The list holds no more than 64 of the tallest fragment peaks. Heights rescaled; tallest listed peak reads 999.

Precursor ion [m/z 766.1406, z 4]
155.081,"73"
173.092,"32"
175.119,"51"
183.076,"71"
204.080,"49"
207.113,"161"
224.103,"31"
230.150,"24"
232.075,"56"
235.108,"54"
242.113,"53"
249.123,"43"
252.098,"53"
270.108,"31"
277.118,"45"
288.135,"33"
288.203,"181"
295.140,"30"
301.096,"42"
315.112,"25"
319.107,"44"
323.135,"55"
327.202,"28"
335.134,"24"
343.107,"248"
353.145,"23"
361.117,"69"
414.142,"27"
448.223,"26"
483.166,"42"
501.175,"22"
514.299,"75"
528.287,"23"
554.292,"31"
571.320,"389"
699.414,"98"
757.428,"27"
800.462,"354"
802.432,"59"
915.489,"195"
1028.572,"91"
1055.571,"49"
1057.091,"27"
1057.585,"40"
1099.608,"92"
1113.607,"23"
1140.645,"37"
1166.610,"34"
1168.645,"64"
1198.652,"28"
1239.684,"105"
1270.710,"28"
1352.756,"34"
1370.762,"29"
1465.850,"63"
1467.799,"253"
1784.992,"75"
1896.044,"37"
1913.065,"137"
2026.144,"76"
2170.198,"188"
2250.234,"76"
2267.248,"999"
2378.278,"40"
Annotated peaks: internal PG = 155.081, a2 = 173.092, y1 = 175.119, b2-H2O = 183.076, internal AC(cam)-CO = 204.080, internal SF-CO = 207.113, internal PGS-H2O = 224.103, internal TK = 230.150, internal AC(cam) = 232.075, internal SF = 235.108, internal PGS = 242.113, internal FE-CO = 249.123, internal FE = 277.118, y2 = 288.203, internal C(cam)AS-H2O = 301.096, internal C(cam)AS = 319.107, b3-H2O = 343.107, b3 = 361.117, b4-H2O = 414.142, b5-H2O = 501.175, y4 = 514.299, y5-NH3 = 554.292, y5 = 571.320, y6 = 699.414, y7 = 800.462, y8 = 915.489, y9 = 1028.572, y19++ = 1057.091, y19++ M+1 = 1057.585, y10 = 1099.608, y22++ = 1198.652, y14 = 1465.850, y16 = 1784.992, y17-NH3 = 1896.044, y17 = 1913.065, y18 = 2026.144, y20 = 2170.198, y21-NH3 = 2250.234, y21 = 2267.248, y22-H2O = 2378.278
Possible sequences:
* EAC(cam)ASFEPGSIQYRPVGIALDTKGPEIR, very strong, 99%
Modifications: carbamidomethylation on C3
Elemental formula: C134H213N37O43S
Precursor mass error: -0.2 ppm
Share of listed intensity explained: 80%
Bond coverage: 18 of 27
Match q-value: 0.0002
Stretches of unproven order: E1-C3, A4-F6, Y13-R14, P15-I18, P25-E26

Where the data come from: Sample conditions: organism: Carassius carassius. Digest: trypsin. Mass spectrometer: Q Exactive.